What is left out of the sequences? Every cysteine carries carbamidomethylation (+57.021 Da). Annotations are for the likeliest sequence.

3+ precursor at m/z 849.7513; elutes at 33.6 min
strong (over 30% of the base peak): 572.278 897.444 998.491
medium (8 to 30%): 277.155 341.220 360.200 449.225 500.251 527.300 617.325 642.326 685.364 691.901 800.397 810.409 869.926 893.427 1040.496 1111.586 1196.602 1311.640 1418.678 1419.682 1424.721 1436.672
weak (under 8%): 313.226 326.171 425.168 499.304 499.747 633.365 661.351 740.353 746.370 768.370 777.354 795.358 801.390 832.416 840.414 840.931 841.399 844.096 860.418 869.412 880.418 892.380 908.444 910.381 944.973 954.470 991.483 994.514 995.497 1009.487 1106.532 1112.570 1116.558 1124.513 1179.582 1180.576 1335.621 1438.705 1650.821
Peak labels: a4 (313.226), internal PDL (326.171), b4 (341.220), y3 (360.200), y8^2+ (449.225), a5 (499.304), y9^2+ (499.747), y9^2+ iso1 (500.251), b5 (527.300), y5 (572.278), b6 (642.326), y6 (685.364), y14-H2O^2+ (768.370), y7 (800.397), b8 (810.409), y16-H2O^2+ (860.418), y16^2+ (869.412), y8-NH3 (880.418), y8 (897.444), y9 (998.491), y10 (1111.586), b13 (1335.621), b14-H2O (1418.678), b14-H2O iso1 (1419.682), b14 (1436.672), b16 (1650.821)
Ranked matches:
* AGVLWDPAPSPDETLTPDLPDANR [0.99]
PTMs: none | Elemental formula: C112H171N29O39 | Calculated mass: 2546.2289 Da | Matched intensity: 61% | Bond coverage: 12 of 23 | Precursor neutral mass: 2546.232 Da | Residues whose order the peaks leave open: A1-L4, P7-A8, P9-E13, P20-D21, A22-R24

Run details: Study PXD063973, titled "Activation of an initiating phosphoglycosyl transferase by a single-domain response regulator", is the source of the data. Organism of origin: Myxococcus xanthus DK 1622. Digestion protease: trypsin. Recorded with HCD fragmentation (instrument: Orbitrap Exploris 480).